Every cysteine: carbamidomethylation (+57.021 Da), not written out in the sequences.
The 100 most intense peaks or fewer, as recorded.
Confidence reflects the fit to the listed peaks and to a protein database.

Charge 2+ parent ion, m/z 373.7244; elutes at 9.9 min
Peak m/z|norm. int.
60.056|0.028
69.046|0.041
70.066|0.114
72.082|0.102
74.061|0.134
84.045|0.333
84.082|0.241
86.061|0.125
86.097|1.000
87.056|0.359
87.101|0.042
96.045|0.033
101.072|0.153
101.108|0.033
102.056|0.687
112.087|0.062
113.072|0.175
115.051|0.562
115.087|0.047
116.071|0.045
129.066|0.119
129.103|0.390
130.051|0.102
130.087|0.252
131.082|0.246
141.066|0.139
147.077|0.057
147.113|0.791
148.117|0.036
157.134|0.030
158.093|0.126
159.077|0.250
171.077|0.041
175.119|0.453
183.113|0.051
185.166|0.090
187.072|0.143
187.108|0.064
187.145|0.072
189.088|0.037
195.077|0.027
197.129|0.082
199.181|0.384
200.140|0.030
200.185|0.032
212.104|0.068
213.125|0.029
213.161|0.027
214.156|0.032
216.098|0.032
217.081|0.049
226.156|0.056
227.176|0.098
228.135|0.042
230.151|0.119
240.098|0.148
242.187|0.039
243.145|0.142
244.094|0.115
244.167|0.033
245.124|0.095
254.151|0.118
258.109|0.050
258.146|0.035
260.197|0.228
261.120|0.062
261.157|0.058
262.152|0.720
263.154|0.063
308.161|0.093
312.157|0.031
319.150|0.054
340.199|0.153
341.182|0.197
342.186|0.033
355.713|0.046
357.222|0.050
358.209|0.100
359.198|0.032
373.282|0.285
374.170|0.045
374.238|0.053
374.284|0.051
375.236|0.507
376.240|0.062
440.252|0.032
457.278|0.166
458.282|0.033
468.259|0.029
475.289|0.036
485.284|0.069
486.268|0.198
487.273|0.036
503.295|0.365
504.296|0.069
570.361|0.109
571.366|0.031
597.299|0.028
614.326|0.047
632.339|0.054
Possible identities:
  TGVTQLK [0.90]
Modifications: none; From protein: Leucine-rich repeat LGI family member 4 (LGI4, Q8N135); Protein positions: 62-68; Measured neutral mass: 745.434 Da; Residues whose order the peaks leave open: T1-G2
Fragment matches: 72.08 = imm. V, 74.06 = a1, 84.05 = imm. Q-NH3, 84.08 = imm. K-NH3, 86.10 = imm. L/I, 87.10 = imm. L/I isotope, 101.07 = imm. Q, 101.11 = imm. K, 129.10 = y1-H2O, 130.09 = y1-NH3, 131.08 = a2, 141.07 = b2-H2O, 147.11 = y1, 148.12 = y1 isotope, 159.08 = b2, 230.15 = a3, 242.19 = y2-H2O, 258.15 = b3, 260.20 = y2, 341.18 = b4-H2O, 342.19 = b4-H2O isotope, 359.20 = b4, 570.36 = y5-H2O, 571.37 = y5-H2O isotope

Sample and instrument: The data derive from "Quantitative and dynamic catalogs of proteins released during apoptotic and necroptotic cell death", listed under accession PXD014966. The specimen is from Homo sapiens. The protease here was trypsin. Fragmentation was done with HCD.